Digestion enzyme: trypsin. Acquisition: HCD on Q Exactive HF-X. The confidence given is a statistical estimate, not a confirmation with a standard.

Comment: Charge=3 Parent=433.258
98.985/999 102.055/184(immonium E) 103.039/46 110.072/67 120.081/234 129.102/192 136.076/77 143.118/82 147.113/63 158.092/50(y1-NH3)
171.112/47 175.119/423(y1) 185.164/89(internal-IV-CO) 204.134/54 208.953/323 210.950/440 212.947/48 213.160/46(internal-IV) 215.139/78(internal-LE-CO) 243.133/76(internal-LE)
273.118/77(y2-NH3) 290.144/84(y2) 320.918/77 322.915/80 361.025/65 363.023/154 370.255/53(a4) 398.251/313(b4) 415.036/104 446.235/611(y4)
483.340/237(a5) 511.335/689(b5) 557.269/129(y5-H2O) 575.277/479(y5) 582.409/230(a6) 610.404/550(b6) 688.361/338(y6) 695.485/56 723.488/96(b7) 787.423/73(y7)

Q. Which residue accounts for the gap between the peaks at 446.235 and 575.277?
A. Observed difference: 129.042. Matching residue: glutamate (E). Residue mass: 129.043.

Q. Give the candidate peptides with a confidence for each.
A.
1. RGALIVLEGVDR | confident, 99%

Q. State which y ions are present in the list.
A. y1, y2, y4, y5, y6 and y7.